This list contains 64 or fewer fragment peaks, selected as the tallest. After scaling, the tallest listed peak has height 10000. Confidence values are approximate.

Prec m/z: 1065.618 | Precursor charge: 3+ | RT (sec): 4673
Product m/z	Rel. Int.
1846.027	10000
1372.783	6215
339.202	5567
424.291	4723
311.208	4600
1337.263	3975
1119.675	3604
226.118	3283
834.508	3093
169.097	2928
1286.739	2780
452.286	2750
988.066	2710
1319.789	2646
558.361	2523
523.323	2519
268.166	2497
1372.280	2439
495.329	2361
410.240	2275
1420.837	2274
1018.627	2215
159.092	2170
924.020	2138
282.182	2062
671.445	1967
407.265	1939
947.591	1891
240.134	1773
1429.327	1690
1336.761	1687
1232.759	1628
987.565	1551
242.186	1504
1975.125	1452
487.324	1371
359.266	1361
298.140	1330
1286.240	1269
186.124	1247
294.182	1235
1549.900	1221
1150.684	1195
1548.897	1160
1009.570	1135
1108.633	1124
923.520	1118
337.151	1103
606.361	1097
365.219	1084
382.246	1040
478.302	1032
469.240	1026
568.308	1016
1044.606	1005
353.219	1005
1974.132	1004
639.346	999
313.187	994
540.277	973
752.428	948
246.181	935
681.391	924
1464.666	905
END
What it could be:
1) LGPALATGNTIVLKPAEQTSLTALYIAQLVK [99%]
PTMs: none
Theoretical neutral mass: 3193.8326 Da
Matched intensity: 82%
Bond coverage: 23 of 30
Observed mass: 3193.832 Da
Order taken from the database: L1-P3, N9-I11, P15-E17, V30-K31
Fragment annotation: y2 (246.181); y3 (359.266); y4 (487.324); y5 (558.361); y6 (671.445); y7 (834.508); y8 (947.591); y9 (1018.627); y10 (1119.675); y11 (1232.759); y12 (1319.789); y13 (1420.837); y14 (1548.897); y17 (1846.027); y17^2 (923.520); y18 (1974.132); y18^2 (987.565); y24^2 (1286.240); y25^2 (1336.761); y26^2 (1372.280); b3 (268.166); b4 (339.202); b5 (452.286); b6 (523.323); b8 (681.391); b11 (1009.570); b12 (1108.633); b7-18 (606.361); a4 (311.208); a5 (424.291); a6 (495.329); internal PA (169.097); internal GPA (226.118); internal LK (242.186); internal PAL (282.182); internal PAE (298.140); internal IAQ (313.187); internal PALA (353.219); y17^2 M+1 (924.020); y18^2 M+1 (988.066); y24^2 M+1 (1286.739); y25^2 M+1 (1337.263); y26^2 M+1 (1372.783); y14 M+1 (1549.900); y18 M+1 (1975.125)

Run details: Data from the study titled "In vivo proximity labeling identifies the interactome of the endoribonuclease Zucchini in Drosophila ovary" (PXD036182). Material from Drosophila melanogaster was analysed. Recorded for this sample: material: ovary; genotype: transgenic Zucchini-TurboID; treatment: bait: Zucchini-TurboID; extract: streptavidin-enriched biotinylated peptides. The digest was prepared with trypsin. Acquired on Orbitrap Eclipse with HCD.